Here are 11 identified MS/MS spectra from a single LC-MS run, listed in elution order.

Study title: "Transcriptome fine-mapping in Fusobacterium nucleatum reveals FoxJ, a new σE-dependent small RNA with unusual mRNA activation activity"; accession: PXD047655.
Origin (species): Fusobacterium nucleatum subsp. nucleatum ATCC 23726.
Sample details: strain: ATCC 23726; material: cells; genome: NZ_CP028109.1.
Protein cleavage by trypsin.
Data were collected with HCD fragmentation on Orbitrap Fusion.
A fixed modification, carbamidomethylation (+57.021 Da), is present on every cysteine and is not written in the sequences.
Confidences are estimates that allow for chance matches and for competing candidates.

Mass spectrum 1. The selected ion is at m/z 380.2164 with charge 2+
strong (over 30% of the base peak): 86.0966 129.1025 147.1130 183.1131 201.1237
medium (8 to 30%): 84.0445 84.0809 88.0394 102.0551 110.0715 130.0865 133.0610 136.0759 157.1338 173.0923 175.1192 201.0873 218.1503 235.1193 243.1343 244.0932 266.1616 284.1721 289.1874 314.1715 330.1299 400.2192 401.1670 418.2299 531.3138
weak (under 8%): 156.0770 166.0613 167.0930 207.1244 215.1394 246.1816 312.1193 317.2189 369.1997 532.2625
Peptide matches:
* EVIEAAK, 0.90
* LAEEAVK, 0.10
Peak labels, assuming the first: immonium E-18 = 84.0445 | immonium K-17 = 84.0809 | immonium L/I = 86.0966 | a1 = 102.0551 | y1-18 = 129.1025 | y1-17 = 130.0865 | y1 = 147.1130 | internal EA-28 = 173.0923 | internal EA = 201.0873 | a2 = 201.1237 | internal IE-28 = 215.1394 | y2 = 218.1503 | internal IE = 243.1343 | y5(2+) = 266.1616 | y3 = 289.1874 | internal IEA = 314.1715 | y4-18 = 400.2192 | y4 = 418.2299 | y5 = 531.3138

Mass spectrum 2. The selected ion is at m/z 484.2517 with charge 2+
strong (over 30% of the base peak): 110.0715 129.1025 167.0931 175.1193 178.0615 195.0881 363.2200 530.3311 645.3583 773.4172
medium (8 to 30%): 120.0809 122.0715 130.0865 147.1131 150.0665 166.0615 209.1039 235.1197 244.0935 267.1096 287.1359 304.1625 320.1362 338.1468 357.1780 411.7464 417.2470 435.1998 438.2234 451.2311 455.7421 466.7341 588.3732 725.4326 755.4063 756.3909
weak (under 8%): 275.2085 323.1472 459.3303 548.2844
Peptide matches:
* GHQDIIER, 0.99
Peak labels: immonium H = 110.0715 | a2 = 167.0931 | y1 = 175.1193 | b2 = 195.0881 | internal QD = 244.0935 | y2-17 = 287.1359 | y2 = 304.1625 | b3 = 323.1472 | internal QDI = 357.1780 | y3 = 417.2470 | y7(2+) = 455.7421 | y4 = 530.3311 | y5 = 645.3583 | y6-18 = 755.4063 | y6-17 = 756.3909 | y6 = 773.4172

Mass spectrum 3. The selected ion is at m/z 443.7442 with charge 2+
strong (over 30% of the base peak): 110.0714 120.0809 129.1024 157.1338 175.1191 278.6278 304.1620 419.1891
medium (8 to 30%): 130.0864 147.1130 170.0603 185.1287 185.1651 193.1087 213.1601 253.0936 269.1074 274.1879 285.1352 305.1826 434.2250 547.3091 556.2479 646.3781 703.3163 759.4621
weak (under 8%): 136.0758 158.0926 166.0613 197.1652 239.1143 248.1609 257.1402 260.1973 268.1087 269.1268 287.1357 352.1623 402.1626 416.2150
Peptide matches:
* HMGVTTLK, 0.90
Peak labels: immonium H = 110.0714 | y1-18 = 129.1024 | y1-17 = 130.0864 | y1 = 147.1130 | y2 = 260.1973 | b2 = 269.1074
Further peaks fit a co-eluting peptide: KLVIEGTK (2+, m/z 444.28): y2 = 248.1609 | y3 = 305.1826 | y4 = 434.2250 | y5 = 547.3091 | y6 = 646.3781 | y7 = 759.4621

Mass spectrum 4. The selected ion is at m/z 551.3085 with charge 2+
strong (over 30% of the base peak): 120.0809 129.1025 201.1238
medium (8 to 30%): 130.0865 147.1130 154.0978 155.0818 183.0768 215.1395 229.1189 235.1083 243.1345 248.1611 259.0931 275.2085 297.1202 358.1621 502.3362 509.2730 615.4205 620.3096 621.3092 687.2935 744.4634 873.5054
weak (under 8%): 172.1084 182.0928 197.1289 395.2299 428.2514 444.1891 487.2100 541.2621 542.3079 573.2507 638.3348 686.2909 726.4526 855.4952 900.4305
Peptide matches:
* DLEEIGGLKK, 0.90
Peak labels: y1-18 = 129.1025 | y1-17 = 130.0865 | y1 = 147.1130 | a2 = 201.1238 | internal LE-28 = 215.1395 | b2 = 229.1189 | internal LE = 243.1345 | internal EE = 259.0931 | y2 = 275.2085 | b3 = 358.1621 | y8-18(2+) = 428.2514 | b4 = 487.2100 | y5 = 502.3362 | p-18(2+) = 542.3079 | y6 = 615.4205 | y7-18 = 726.4526 | y7 = 744.4634 | y8-18 = 855.4952 | y8 = 873.5054

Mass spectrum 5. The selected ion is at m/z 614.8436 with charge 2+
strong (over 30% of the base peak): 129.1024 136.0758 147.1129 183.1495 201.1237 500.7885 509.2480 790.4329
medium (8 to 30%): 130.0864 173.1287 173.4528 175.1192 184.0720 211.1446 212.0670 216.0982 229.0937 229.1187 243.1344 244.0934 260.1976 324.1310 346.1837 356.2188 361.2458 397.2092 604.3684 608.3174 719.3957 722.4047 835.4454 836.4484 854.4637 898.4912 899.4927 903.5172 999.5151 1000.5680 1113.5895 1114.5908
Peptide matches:
* DIPLADKDTLK, 0.99
Peak labels: y1-18 = 129.1024 | y1-17 = 130.0864 | y1 = 147.1129 | internal IP-28 = 183.1495 | a2 = 201.1237 | internal IP = 211.1446 | b2 = 229.1187 | y2 = 260.1976 | y3 = 361.2458 | internal PLAD = 397.2092 | y9(2+) = 500.7885 | y5 = 604.3684 | y6 = 719.3957 | y7 = 790.4329 | y8 = 903.5172 | y9 = 1000.5680

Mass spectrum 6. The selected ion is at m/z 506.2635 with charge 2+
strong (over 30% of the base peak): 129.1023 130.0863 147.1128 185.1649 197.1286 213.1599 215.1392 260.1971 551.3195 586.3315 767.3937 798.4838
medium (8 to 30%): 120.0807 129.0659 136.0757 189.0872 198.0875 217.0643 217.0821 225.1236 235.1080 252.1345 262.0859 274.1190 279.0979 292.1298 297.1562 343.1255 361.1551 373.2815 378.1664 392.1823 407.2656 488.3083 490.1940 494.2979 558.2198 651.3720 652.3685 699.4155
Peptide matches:
* M(+15.99)NVYDIIK, 0.99
Peak labels: y1-18 = 129.1023 | y1-17 = 130.0863 | immonium Y = 136.0757 | y1 = 147.1128 | b2-64 = 198.0875 | y2 = 260.1971 | b2 = 262.0859 | b3-64 = 297.1562 | b3 = 361.1551 | y3 = 373.2815 | internal VYD = 378.1664 | internal YDI = 392.1823 | y4 = 488.3083 | y5 = 651.3720
Further peaks fit a co-eluting peptide: EIDTGSFLK (2+, m/z 505.26): y3 = 407.2656 | y4 = 494.2979 | y5 = 551.3195 | y6 = 652.3685 | y7 = 767.3937

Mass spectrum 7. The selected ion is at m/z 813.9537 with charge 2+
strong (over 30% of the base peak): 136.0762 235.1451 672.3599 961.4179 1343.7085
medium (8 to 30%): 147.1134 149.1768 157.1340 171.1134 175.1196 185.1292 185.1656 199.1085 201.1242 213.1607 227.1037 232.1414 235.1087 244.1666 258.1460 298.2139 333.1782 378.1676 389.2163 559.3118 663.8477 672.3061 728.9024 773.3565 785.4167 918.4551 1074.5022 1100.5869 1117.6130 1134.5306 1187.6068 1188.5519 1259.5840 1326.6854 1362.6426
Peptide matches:
* VAIPEGYEIQVRPR, 0.90
Peak labels: immonium Y = 136.0762 | b2 = 171.1134 | y1 = 175.1196 | internal PE-28 = 199.1085 | internal PE = 227.1037 | y9(2+) = 559.3118 | y11-17(2+) = 663.8477 | y11(2+) = 672.3599 | y12(2+) = 728.9024 | y9-17 = 1100.5869 | y9 = 1117.6130 | y11-17 = 1326.6854 | y11 = 1343.7085
Further peaks fit a co-eluting peptide: AILAANIGMTPNNDGR (2+, m/z 814.42): b2 = 185.1292 | y2 = 232.1414 | b3 = 298.2139 | y6 = 672.3061 | y7 = 773.3565 | y9 = 961.4179 | y10 = 1074.5022 | y11 = 1188.5519 | y12 = 1259.5840

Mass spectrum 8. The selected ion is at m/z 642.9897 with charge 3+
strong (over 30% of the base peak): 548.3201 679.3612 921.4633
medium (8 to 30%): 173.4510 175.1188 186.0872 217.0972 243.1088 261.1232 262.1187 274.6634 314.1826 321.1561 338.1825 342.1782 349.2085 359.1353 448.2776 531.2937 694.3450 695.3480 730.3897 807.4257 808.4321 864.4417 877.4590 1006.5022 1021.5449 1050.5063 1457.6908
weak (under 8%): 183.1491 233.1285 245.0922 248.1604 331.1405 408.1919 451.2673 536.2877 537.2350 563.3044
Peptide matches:
* AGGGVKPYFEGGQMPIYR, 0.99
Peak labels: y1 = 175.1188 | b3 = 186.0872 | internal PY-28 = 233.1285 | b4 = 243.1088 | internal PY = 261.1232 | y4(2+) = 274.6634 | a5 = 314.1826 | y2-17 = 321.1561 | y2 = 338.1825 | b5 = 342.1782 | internal PYF = 408.1919 | y3 = 451.2673 | y4-17 = 531.2937 | internal KPYF = 536.2877 | internal PYFE = 537.2350 | y4 = 548.3201 | y5 = 679.3612 | b8 = 730.3897 | y6 = 807.4257 | y7 = 864.4417 | b9 = 877.4590 | y8 = 921.4633 | b10 = 1006.5022 | y9 = 1050.5063 | y12 = 1457.6908

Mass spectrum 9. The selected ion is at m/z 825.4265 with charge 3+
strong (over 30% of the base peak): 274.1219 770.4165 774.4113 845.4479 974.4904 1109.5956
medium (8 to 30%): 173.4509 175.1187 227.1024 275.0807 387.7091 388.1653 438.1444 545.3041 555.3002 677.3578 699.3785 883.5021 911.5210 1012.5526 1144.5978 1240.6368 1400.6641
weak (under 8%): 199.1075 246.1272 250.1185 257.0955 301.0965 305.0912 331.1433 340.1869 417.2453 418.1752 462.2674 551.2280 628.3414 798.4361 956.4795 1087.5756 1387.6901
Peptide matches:
* KLANLEELTCGTGLEAPSQSSLR, 0.99
Peak labels: y1 = 175.1187 | y7(2+) = 387.7091 | y4 = 462.2674 | y6 = 677.3578 | y7 = 774.4113 | b7 = 798.4361 | y8 = 845.4479 | b8 = 911.5210 | y9-18 = 956.4795 | y9 = 974.4904 | y10 = 1087.5756 | y11 = 1144.5978 | b13 = 1387.6901

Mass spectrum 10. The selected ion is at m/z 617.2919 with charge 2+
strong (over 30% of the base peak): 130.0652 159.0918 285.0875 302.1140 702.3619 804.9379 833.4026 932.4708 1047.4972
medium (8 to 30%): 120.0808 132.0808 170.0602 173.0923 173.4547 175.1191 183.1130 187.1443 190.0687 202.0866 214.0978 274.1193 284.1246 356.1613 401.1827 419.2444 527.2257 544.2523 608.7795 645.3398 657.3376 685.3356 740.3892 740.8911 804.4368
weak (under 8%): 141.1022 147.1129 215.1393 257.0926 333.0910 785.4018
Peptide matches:
* WDVMGPEMLR, 0.99
Peak labels: immonium W = 159.0918 | y1 = 175.1191 | a2 = 274.1193 | internal GPE = 284.1246 | b2 = 302.1140 | b3 = 401.1827 | y3 = 419.2444 | p-17(2+) = 608.7795 | y5 = 645.3398 | y6-17 = 685.3356 | y6 = 702.3619 | y7 = 833.4026 | y8 = 932.4708 | y9 = 1047.4972

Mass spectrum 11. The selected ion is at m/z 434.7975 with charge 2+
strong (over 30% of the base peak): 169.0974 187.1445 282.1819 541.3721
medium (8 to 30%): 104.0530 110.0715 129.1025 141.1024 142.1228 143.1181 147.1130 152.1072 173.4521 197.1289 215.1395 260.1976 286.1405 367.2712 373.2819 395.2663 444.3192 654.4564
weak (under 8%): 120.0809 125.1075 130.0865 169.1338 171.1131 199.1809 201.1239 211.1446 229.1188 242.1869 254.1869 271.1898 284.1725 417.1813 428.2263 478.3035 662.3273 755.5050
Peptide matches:
* LTIPALLK, 0.99
Peak labels: y1-18 = 129.1025 | y1-17 = 130.0865 | internal PA-28 = 141.1024 | y1 = 147.1130 | internal PA = 169.0974 | a2 = 187.1445 | b2-18 = 197.1289 | internal IP = 211.1446 | b2 = 215.1395 | y2-18 = 242.1869 | y2 = 260.1976 | y5(2+) = 271.1898 | internal IPA = 282.1819 | y3 = 373.2819 | internal IPAL = 395.2663 | y4 = 444.3192 | b5-18 = 478.3035 | y5 = 541.3721 | y6 = 654.4564 | y7 = 755.5050